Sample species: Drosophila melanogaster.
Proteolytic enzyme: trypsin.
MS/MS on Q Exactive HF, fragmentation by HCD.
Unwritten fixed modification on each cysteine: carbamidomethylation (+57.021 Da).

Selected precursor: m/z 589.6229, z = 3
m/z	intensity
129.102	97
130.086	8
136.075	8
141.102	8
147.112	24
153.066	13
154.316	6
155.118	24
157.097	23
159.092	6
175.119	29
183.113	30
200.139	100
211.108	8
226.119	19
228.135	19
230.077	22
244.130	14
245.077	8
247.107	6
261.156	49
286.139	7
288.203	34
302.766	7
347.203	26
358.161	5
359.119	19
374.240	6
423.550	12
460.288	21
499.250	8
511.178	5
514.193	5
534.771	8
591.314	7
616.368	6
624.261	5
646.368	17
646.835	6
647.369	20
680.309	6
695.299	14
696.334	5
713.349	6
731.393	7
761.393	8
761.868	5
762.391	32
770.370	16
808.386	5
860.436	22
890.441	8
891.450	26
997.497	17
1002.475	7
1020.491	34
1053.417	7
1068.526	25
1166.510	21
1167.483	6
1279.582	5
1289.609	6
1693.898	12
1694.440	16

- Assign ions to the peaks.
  {"y1-H2O": 129.102, "y1-NH3": 130.086, "y1": 147.112, "a2": 200.139, "b2-NH3": 211.108, "b2": 228.135, "y2-NH3": 244.130, "y2": 261.156, "DEI internal": 358.161, "NDE internal": 359.119, "y3": 374.240, "y8++": 499.250, "HQ[Deamidated]DE internal": 511.178, "y9++": 534.771, "y10++": 591.314, "y5": 616.368, "y11-H2O++": 646.835, "y12++": 713.349, "y6": 731.393, "b7": 770.370, "y7": 860.436, "y8": 997.497, "y9": 1068.526}

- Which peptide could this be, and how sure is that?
  - NLNDEIAHQ[Deamidated]DELINK | 0.99

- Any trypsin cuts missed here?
  Missed sites: 0.